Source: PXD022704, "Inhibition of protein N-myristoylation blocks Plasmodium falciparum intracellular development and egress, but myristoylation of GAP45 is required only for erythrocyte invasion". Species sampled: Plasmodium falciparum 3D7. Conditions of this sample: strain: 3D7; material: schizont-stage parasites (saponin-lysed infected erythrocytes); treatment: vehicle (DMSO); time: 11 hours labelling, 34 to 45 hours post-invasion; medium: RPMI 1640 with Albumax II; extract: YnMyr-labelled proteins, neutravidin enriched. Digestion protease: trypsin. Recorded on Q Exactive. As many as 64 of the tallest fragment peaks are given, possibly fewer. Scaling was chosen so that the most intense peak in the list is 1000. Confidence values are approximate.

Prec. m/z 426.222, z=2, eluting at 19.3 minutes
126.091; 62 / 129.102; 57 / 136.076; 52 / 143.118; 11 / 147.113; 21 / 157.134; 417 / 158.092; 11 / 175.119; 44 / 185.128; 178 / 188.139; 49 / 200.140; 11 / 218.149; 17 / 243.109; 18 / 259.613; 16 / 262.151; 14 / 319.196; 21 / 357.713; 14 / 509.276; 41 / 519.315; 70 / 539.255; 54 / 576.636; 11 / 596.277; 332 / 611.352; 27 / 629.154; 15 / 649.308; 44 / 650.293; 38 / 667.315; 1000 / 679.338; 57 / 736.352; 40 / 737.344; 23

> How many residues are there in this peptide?
8 amino acid residues.

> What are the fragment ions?
175.119: y1 +R
262.151: y2 +S
539.255: y4 +NY
596.277: y5 +G
667.315: y6 +A
185.128: b2 +AL
158.092: y1-NH3
649.308: y6-H2O
650.293: y6-NH3
157.134: a2
243.109: int(AGN)
136.076: imm Y

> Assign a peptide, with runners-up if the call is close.
ALAGNYSR
P(correct): 99%

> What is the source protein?
Succinyl-CoA ligase, putative (PF3D7_1437700, Q8IL89), residues 705 to 712.

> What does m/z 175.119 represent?
The peak at m/z 175.119 is the ion y1, which here means the last residue (R), charge 1+.